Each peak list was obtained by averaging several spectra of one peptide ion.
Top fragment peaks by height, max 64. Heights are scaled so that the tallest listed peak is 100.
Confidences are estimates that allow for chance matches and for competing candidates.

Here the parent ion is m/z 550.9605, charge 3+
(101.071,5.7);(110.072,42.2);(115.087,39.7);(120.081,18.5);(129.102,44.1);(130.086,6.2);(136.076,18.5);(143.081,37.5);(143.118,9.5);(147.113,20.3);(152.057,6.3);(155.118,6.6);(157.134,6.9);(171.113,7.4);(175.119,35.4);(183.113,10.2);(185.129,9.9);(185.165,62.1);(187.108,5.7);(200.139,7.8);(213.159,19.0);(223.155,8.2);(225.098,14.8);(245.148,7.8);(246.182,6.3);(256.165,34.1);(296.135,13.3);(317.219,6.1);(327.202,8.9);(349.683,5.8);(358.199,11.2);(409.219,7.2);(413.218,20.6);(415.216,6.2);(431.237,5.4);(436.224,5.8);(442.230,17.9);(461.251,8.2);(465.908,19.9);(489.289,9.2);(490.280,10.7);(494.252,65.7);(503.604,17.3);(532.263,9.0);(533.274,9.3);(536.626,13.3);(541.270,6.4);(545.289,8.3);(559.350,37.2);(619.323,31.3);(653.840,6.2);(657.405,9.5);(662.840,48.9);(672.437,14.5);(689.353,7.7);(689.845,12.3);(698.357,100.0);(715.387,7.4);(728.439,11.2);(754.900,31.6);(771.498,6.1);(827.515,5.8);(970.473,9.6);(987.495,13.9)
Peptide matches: {"[Carbamyl]-VIASHIGTNPETGRR": "99%"}
Molecular formula: C68H115N25O23 | Monoisotopic mass: 1649.8598 Da | Taxon: Escherichia coli | Residues whose order the peaks leave open: H5-I6, G7-T8, P10-E11, T12-R14
Peak labels:
ion	m/z
y1	175.12
y4	489.29
y4 2+	245.15
y6	715.39
y6 2+	358.20
y7 2+	415.22
y9	987.50
y9 2+	494.25
y11 2+	619.32
y12 2+	662.84
y12 3+	442.23
y13 2+	698.36
y13 3+	465.91
y14 2+	754.90
y14 3+	503.60
b1	143.08
b2	256.17
b3	327.20
y6-NH3 2+	349.68
y9-NH3	970.47
y12-H2O 2+	653.84
y13-H2O 2+	689.35
y13-NH3 2+	689.85
a1	115.09
p-NH3 3+	545.29
internal-IG-CO	143.12
internal-IA-CO	157.13
internal-IG	171.11
internal-IA	185.13
internal-SH	225.10
internal-ASH	296.14
internal-IASH	409.22
internal-PETGR	541.27
Imm-H	110.07

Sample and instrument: The biological material was derived from Escherichia coli. Ion dissociation was performed by HCD.